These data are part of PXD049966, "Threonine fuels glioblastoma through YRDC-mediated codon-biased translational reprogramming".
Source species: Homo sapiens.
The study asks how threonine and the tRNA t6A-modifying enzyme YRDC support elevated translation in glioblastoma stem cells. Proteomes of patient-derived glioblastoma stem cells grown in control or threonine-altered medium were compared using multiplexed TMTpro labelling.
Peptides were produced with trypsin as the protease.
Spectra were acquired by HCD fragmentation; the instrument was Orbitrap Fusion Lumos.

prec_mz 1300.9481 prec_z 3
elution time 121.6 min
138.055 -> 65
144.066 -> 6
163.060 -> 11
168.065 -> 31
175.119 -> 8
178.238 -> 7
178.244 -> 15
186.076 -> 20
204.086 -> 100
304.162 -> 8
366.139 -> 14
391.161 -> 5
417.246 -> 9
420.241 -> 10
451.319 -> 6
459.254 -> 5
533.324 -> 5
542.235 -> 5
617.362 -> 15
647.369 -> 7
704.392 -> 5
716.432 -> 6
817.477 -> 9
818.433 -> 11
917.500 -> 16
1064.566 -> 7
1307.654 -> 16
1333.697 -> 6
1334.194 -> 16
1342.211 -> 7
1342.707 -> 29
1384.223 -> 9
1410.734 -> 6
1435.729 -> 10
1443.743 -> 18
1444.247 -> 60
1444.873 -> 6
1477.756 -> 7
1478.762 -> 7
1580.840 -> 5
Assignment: [+304.2071]-DLNGNVFQDAVFN[+1216.4229]QTVTVIER at M+1 (confidence 0.90)
Elemental formula: C158[13C]7H264N32[15N]2O73 | Monoisotopic mass: 3898.8167 Da | Explained intensity: 83% | Protein: Translocon-associated protein subunit alpha (SSR1, P43307) | Residues whose order the peaks leave open: Q8-D9, A10-V11, F12-Q14, T17-V18
Peak labels:
138.055 -> 65 (HexNAc fragment)
144.066 -> 6 (HexNAc fragment)
163.060 -> 11 (none)
168.065 -> 31 (HexNAc-2H2O)
175.119 -> 8 (y1)
178.238 -> 7 (none)
178.244 -> 15 (none)
186.076 -> 20 (HexNAc-H2O)
204.086 -> 100 (HexNAc)
304.162 -> 8 (y2)
366.139 -> 14 (HexHexNAc)
391.161 -> 5 (int(FQD))
417.246 -> 9 (y3)
420.241 -> 10 (b1)
451.319 -> 6 (none)
459.254 -> 5 (none)
533.324 -> 5 (b2)
542.235 -> 5 (none)
617.362 -> 15 (y5)
647.369 -> 7 (b3)
704.392 -> 5 (b4)
716.432 -> 6 (y6)
817.477 -> 9 (y7)
818.433 -> 11 (b5)
917.500 -> 16 (b6)
1064.566 -> 7 (b7)
1307.654 -> 16 (b9)
1333.697 -> 6 (none)
1334.194 -> 16 (none)
1342.211 -> 7 (Y0(2+))
1342.707 -> 29 (Y0(2+) iso1)
1384.223 -> 9 (none)
1410.734 -> 6 (none)
1435.729 -> 10 (none)
1443.743 -> 18 (Y1(2+))
1444.247 -> 60 (Y1(2+) iso1)
1444.873 -> 6 (none)
1477.756 -> 7 (b11)
1478.762 -> 7 (b11 iso1)
1580.840 -> 5 (none)